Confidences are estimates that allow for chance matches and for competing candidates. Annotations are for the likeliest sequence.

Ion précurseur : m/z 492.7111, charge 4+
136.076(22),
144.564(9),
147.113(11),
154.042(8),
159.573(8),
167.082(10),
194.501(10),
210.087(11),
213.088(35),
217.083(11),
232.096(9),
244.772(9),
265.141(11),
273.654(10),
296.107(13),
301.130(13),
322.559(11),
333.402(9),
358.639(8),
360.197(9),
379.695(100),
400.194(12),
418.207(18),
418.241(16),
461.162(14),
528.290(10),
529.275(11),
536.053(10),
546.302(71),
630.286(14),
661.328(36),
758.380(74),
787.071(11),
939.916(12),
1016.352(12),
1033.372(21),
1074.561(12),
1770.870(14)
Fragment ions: y1 147.113, y3 418.241, y4 546.302, y4(2+) 273.654, y5 661.328, y6 758.380, y6(2+) 379.695, y4-H2O 528.290, y4-NH3 529.275, y4-NH3(2+) 265.141, int(DP) 213.088, int(SE) 217.083, int(YH) 301.130, int(DQR) 400.194, int(C(+57.02)YH) 461.162, Y immonium 136.076
Sequences that fit:
- IC(+57.02)YHM(+15.99)GSETDPDQRDK, probability 90%
Chemical formula: C79H122N24O31S2
Calculated mass: 1966.8149 Da
Share of listed intensity explained: 65%
Backbone bonds with an ion: 5 of 15
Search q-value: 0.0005
Organism: Dicentrarchus labrax

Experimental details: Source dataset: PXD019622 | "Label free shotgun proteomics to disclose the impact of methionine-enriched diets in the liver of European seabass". Sample: Dicentrarchus labrax. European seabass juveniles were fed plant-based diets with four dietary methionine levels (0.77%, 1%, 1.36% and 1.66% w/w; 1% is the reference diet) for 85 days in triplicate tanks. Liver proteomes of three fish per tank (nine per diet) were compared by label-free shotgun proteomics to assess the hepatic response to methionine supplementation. Conditions of this sample: material: liver; time: 85 days of feeding. Peptides were generated by digestion with trypsin. MS used: Q Exactive.